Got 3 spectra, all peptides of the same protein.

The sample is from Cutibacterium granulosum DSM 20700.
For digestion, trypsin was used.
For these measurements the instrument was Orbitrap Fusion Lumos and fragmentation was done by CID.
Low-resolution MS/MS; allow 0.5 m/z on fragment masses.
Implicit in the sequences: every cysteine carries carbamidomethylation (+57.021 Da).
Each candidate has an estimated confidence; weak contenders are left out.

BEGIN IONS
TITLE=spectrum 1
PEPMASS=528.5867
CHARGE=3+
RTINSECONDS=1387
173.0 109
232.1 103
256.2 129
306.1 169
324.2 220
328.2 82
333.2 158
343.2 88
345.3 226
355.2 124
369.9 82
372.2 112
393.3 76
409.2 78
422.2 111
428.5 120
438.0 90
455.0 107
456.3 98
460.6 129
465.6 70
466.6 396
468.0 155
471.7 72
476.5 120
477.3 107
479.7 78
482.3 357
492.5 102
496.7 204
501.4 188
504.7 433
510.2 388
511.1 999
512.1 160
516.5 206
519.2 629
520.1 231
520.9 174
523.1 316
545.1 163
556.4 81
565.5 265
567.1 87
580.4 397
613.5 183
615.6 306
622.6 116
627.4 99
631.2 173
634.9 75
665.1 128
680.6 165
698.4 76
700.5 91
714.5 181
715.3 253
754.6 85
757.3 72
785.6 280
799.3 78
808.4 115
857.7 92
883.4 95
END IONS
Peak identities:
232.1	y2
306.1	b3-18
324.2	b3
345.3	y3
393.3	y7^2
479.7	y9^2
482.3	y4
556.4	b5 or y11-18^2
565.5	y11^2
613.5	y5
627.4	b6
631.2	y12^2
785.6	y7
799.3	b8
Proposed peptide: GEHMTATATAMHLGR (prob. 99%)

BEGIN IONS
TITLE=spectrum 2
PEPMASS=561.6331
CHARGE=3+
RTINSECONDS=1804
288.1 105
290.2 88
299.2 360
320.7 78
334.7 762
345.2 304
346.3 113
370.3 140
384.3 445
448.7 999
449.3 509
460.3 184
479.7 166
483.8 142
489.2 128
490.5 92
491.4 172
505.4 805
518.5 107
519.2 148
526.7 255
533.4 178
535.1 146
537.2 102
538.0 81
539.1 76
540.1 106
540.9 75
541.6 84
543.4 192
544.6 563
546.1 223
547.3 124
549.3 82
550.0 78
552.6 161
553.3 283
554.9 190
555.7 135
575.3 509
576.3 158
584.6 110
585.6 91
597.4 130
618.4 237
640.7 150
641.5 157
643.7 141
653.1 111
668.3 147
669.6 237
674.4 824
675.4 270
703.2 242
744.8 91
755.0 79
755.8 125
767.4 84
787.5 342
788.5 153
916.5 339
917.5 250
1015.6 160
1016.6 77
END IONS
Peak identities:
288.1	y5^2
299.2	b5^2
334.7	b6^2
345.2	y3
384.3	b7^2
448.7	b8^2
460.3	y4 or b4
505.4	b9^2
554.9	b10^2
575.3	y5
576.3	y5+i
597.4	b5
668.3	b6
674.4	y6
675.4	y6+i
767.4	b7
787.5	y7
788.5	y7+i
916.5	y8
917.5	y8+i
1015.6	y9
1016.6	y9+i
Proposed peptide: RTTTHAVEIVDDLGR (prob. 99%)

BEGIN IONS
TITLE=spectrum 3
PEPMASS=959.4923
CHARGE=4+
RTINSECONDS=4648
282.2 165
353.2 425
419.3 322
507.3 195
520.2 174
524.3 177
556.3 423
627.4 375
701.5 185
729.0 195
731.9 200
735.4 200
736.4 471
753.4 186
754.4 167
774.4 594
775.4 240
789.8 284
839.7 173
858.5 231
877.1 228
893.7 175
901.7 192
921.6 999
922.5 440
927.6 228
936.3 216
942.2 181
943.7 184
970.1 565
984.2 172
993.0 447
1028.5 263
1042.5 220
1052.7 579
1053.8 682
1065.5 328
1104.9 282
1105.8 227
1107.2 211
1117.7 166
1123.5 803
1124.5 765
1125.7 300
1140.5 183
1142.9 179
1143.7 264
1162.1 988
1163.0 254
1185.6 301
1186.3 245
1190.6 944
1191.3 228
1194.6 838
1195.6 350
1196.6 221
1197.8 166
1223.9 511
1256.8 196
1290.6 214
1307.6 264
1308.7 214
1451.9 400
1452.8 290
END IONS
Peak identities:
282.2	b3
353.2	b4
419.3	y4
507.3	b6-17
524.3	b6
556.3	y5
627.4	y6
729.0	b14^2
735.4	b8-18
736.4	b8-17
753.4	b8
774.4	y7
775.4	y7+i
839.7	y26^3
877.1	y17^2
901.7	y27^3
921.6	y8
922.5	y8+i
936.3	b20^2
993.0	b21^2
1028.5	y31^3
1042.5	b22^2
1104.9	y22^2 or y33^3
1123.5	y10
1142.9	y34^3
1185.6	y36^3
1190.6	y25^2
1194.6	y11
1195.6	y11+i
1290.6	y12-17
1307.6	y12
1308.7	y12+i
1451.9	y14
1452.8	y14+i
Proposed peptide: APLAGNTQPLGLWHGGGSGVLVETAGSLAAMFFAHQSGK (prob. 99%)

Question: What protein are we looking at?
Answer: Competence protein ComA (H641_06618, U1GD43).

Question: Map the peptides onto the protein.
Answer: APLAGNTQPLGLWHGGGSGVLVETAGSLAAMFFAHQSGK (41-79), GEHMTATATAMHLGR (96-110), RTTTHAVEIVDDLGR (111-125).

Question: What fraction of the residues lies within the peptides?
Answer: 69 of 140 residues; coverage 49%.